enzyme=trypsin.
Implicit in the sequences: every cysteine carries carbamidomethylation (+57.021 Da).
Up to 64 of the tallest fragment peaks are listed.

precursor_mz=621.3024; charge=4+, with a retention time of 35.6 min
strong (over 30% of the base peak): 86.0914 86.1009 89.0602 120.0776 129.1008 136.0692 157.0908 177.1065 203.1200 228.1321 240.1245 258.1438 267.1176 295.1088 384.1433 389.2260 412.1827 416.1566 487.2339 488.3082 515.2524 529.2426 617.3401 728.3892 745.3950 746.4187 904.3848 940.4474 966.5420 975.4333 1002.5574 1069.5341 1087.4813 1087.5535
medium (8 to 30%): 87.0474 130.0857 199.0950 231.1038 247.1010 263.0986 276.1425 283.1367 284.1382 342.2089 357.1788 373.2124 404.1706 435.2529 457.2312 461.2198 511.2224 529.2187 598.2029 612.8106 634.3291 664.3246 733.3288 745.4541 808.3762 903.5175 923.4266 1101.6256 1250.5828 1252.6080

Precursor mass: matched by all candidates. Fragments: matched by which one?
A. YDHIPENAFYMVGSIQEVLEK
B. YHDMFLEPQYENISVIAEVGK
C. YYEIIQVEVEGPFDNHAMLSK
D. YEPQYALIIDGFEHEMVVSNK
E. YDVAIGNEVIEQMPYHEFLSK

Best fit: A

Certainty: almost certain, 99%
Ions assigned:
129.1008 y1-H2O
130.0857 y1-NH3
258.1438 y2-H2O
342.2089 int(EVL)
357.1788 int(QEV)
373.2124 y6²⁺
389.2260 y3
412.1827 int(PENA)
416.1566 b3
488.3082 y4
511.2224 b4-H2O
529.2426 b4
617.3401 y5
728.3892 y6-NH3
745.3950 y6
940.4474 b8
1002.5574 y9
1087.4813 b9
1101.6256 y10
1250.5828 b10